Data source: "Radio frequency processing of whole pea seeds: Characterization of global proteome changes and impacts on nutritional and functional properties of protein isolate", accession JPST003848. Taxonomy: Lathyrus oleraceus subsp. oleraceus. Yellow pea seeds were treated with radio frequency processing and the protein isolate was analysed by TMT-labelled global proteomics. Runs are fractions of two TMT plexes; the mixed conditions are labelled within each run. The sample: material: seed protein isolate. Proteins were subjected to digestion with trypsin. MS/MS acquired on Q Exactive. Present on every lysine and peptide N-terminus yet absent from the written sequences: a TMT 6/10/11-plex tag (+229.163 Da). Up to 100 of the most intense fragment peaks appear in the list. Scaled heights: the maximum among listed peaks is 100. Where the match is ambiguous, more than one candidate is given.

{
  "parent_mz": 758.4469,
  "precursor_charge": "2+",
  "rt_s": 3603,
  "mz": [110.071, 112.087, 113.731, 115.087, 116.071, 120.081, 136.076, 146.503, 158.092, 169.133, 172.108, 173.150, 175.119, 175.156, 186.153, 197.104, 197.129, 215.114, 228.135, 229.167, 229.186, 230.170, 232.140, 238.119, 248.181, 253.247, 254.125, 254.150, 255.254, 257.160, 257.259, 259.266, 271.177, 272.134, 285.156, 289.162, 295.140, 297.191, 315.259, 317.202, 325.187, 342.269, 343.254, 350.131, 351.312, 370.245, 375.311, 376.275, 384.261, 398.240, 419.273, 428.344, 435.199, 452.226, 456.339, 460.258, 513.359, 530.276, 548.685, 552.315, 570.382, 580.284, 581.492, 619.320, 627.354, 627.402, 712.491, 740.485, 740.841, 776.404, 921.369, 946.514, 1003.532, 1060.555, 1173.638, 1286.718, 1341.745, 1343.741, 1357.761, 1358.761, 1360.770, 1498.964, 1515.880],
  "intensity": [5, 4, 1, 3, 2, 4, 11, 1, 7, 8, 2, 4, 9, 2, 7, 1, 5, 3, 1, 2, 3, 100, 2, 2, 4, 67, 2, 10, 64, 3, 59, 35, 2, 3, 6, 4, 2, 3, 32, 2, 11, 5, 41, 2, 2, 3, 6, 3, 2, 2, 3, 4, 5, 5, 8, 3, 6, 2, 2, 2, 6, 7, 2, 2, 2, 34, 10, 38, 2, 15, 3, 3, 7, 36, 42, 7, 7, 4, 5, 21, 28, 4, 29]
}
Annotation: y1 +R (175.12) | y2 +G (232.14) | y3 +G (289.16) | y4 +Y (452.23) | y6 +GA (580.28) | y8 +PV (776.40) | y10 +GL (946.51) | y11 +G (1003.53) | y12 +G (1060.56) | y13 +I (1173.64) | b1 +I (343.25) | b2 +I (456.34) | b3 +G (513.36) | b4 +G (570.38) | b5 +G (627.40) | b6 +L (740.49) | y1-NH3 (158.09) | y2-NH3 (215.11) | y3-NH3 (272.13) | y4-NH3 (435.20) | a1 (315.26) | a2 (428.34) | a6 (712.49) | p (1515.88) | internal IGG (228.14) | internal PVG (254.15) | internal IGGG (285.16) | internal GGLP (325.19) | R-NH3 immonium (112.09) | Y immonium (136.08) | tag ion (230.17)
Assignment: IIGGGLPVGAYGGR (0.99)
Mods: only the fixed ones
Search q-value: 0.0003
Organism: Pisum sativum
Neutral mass: 1514.879 Da
Stretches of unproven order: P7-V8, G9-A10